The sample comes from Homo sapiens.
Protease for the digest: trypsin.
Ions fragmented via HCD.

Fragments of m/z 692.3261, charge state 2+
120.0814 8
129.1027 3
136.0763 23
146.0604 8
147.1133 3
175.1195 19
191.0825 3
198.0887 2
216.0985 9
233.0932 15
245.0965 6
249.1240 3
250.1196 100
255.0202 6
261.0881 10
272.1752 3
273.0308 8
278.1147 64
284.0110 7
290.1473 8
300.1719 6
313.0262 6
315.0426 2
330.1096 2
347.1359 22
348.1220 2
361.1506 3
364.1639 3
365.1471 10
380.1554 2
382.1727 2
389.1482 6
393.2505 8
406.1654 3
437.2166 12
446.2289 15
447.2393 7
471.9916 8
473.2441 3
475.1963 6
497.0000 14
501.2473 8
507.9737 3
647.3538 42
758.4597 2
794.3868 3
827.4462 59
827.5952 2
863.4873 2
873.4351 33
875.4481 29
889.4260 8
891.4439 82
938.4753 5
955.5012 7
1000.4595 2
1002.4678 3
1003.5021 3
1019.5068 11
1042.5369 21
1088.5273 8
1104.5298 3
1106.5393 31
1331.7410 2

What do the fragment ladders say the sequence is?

A neutral mass of 1382.638 Da follows from the precursor at m/z 692.3261 with charge 2+.

y ladder from the C-terminus, baseline water + proton = 19.018:
y1 175.1195: +156.1017 = R
y2 290.1473: +115.0278 = D
y3 437.2166: +147.0693 = F
y5 647.3538: +210.1372 = a gap consistent with L/I + P
y6 794.3868: +147.0330 = M(+15.99)
y7 891.4439: +97.0571 = P
y8 1019.5068: +128.0629 = Q
y9 1106.5393: +87.0325 = S
Taking the last y ion from MH+ leaves 277.11 = a gap consistent with N + Y

b ions read from the N-terminal end; the starting point is a proton (1.007):
b2 278.1147: +277.1074 = a gap consistent with N + Y
b3 365.1471: +87.0324 = S

That gives {277.1074}SQPM[Oxidation]{210.1372}FDR; these steps do not settle the rest.

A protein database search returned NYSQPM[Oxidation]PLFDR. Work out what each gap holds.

277.1074: NY, 277.106 by calculation
210.1372: PL, 210.137 by calculation
The whole peptide comes to 1382.629 Da, against 1382.638 measured.

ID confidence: 99%
Peaks accounted for: 120.0814 -> immonium F, 136.0763 -> immonium Y, 175.1195 -> y1, 198.0887 -> internal SQ-H2O, 216.0985 -> internal SQ, 245.0965 -> internal PM[Oxidation], 250.1196 -> a2, 261.0881 -> b2-NH3, 278.1147 -> b2, 290.1473 -> y2, 347.1359 -> b3-H2O, 348.1220 -> b3-NH3, 365.1471 -> b3, 437.2166 -> y3, 446.2289 -> y7²⁺, 473.2441 -> internal PLFD, 475.1963 -> b4-H2O, 501.2473 -> y8-H2O²⁺, 647.3538 -> y5, 794.3868 -> y6, 827.4462 -> y7-CH4SO, 873.4351 -> y7-H2O, 891.4439 -> y7, 955.5012 -> y8-CH4SO, 1002.4678 -> y8-NH3, 1019.5068 -> y8, 1042.5369 -> y9-CH4SO, 1088.5273 -> y9-H2O, 1106.5393 -> y9